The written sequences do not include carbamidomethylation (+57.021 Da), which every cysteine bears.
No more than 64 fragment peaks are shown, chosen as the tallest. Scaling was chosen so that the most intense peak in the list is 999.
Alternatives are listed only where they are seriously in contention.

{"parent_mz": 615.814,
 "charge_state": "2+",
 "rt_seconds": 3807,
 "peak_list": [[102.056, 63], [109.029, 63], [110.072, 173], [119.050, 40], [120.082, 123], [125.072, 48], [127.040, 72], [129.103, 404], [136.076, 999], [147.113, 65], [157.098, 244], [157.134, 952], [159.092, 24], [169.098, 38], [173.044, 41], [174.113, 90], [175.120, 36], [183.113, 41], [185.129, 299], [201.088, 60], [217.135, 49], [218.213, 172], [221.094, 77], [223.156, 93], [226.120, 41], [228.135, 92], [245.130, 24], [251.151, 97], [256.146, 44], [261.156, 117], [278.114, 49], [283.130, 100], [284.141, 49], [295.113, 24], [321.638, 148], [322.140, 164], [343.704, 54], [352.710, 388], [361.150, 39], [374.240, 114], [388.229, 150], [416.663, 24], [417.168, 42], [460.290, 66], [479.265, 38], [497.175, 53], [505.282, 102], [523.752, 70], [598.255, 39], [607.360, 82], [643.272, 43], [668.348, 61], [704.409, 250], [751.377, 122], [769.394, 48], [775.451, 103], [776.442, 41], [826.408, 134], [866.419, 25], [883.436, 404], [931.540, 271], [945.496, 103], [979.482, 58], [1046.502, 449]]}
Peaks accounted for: y1 +K at 147.113, y2 +N at 261.156, y3 +L at 374.240, y4 +M at 505.282, y5 +Y at 668.348, y6 +T at 769.394, y7 +G at 826.408, y8 +G at 883.436, y9 +Y at 1046.502, y9^2+ at 523.752, b2 +AI at 185.129, y1-18 at 129.103, y6-18 at 751.377, y8-17 at 866.419, a2 at 157.134, internal-YG at 221.094, internal-LN at 228.135, internal-YGG at 278.114, internal-YM at 295.113, internal-GTY at 322.140, immonium Y at 136.076
Call: AIYGGTYMLNK 99%
Modifications: none
Chemical formula: C56H87N13O16S
Intensity explained: 56%
Residues the ladder does not order: A1-I2

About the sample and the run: The biological source of the sample is Homo sapiens. Sample details: material: cells; extract: HLA class I bound peptides (immunoprecipitation); method: Q Exactive. Fragmentation mode: HCD.